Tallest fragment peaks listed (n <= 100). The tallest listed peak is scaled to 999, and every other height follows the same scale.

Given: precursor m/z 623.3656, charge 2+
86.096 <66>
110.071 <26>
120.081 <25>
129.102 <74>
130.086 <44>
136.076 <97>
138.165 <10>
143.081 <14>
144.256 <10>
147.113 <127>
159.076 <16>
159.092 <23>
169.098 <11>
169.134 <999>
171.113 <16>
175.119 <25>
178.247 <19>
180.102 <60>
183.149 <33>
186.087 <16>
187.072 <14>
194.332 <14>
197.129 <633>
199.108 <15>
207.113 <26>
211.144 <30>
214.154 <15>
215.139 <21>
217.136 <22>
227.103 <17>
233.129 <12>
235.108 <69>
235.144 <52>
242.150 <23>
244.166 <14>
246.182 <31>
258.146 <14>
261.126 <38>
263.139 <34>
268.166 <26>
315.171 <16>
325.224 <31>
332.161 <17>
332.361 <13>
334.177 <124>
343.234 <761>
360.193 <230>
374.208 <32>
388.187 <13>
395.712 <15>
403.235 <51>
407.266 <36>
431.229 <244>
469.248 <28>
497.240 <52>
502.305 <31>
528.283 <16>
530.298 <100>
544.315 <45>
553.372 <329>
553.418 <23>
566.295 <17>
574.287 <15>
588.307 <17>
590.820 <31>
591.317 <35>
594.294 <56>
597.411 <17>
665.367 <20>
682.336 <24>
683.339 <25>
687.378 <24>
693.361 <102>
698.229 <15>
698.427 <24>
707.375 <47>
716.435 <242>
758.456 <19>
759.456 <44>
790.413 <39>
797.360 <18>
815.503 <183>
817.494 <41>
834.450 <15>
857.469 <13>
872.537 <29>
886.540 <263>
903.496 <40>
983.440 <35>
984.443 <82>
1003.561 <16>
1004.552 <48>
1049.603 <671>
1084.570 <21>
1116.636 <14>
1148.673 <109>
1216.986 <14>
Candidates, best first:
  PVYAVYPIPVK [0.99]
Modified residues: none
Share of listed intensity explained: 81%
Cleavages seen: 10 of 10
Order not shown by the fragments: none
Fragment ions: 86.096 is immonium L/I | 129.102 is y1-18 | 130.086 is y1-17 | 136.076 is immonium Y | 147.113 is y1 | 169.134 is a2 | 171.113 is int. AV | 183.149 is int. PI-28 | 197.129 is b2 | 207.113 is int. YA-28 | 211.144 is int. PI | 233.129 is int. YP-28 | 235.108 is int. YA | 235.144 is int. VY-28 | 246.182 is y2 | 261.126 is int. YP | 263.139 is int. VY | 325.224 is y3-18 | 334.177 is int. VYA | 343.234 is y3 | 360.193 is b3 | 374.208 is int. YPI | 403.235 is a4 | 407.266 is int. PIPV | 431.229 is b4 | 497.240 is int. YAVY | 502.305 is a5 | 530.298 is b5 | 553.372 is y5 | 665.367 is a6 | 693.361 is b6 | 716.435 is y6 | 790.413 is b7 | 815.503 is y7 | 886.540 is y8 | 903.496 is b8 | 1049.603 is y9 | 1148.673 is y10

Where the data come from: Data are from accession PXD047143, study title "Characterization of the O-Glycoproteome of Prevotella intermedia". The material is from Prevotella intermedia ATCC 25611 = DSM 20706. Conditions of this sample: strain: ATCC 25611. The peptides result from digestion with trypsin. Instrument: Orbitrap Fusion Lumos.